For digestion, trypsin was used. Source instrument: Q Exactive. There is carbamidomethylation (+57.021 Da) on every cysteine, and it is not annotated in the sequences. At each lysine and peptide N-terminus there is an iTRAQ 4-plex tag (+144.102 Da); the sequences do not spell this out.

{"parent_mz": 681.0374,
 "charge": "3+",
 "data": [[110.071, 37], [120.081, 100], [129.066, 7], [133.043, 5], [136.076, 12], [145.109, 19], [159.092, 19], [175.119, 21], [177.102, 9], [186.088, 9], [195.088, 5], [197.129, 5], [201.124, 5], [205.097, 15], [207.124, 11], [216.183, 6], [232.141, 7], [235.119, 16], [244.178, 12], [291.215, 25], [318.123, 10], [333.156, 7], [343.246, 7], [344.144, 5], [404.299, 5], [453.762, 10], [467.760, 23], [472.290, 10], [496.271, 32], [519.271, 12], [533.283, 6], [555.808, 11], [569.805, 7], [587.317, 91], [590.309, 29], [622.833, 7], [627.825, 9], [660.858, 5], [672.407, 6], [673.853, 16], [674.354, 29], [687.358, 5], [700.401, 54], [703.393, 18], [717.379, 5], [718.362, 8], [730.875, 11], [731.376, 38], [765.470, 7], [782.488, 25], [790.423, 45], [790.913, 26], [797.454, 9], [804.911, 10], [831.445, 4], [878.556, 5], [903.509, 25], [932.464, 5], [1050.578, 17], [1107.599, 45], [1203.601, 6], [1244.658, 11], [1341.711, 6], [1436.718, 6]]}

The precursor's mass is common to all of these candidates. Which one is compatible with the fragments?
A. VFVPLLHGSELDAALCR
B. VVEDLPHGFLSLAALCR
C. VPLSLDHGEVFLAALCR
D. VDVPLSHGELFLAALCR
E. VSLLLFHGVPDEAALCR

Answer B: VVEDLPHGFLSLAALCR. For the b and y ions, the match counts are 5 for A, 20 for B, 7 for C, 7 for D and 5 for E.

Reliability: 0.99
Fragment matches:
110.071,imm H
120.081,imm F
133.043,imm C(cam)
145.109,cleaved tag
175.119,y1
177.102,internal GF-28
195.088,internal HG
201.124,internal LS
205.097,internal GF
207.124,internal PH-28
216.183,a1
235.119,internal PH
244.178,b1
318.123,y2-17
343.246,b2
344.144,internal VED
467.760,b7(2+)
472.290,b3
496.271,b8(2+)
519.271,y4
569.805,b9(2+)
587.317,b4
590.309,y5
622.833,y11(2+)
660.858,b11-18(2+)
672.407,a5
700.401,b5
703.393,y6
790.423,y7
797.454,b6
903.509,y8
1050.578,y9
1107.599,y10
1244.658,y11
1341.711,y12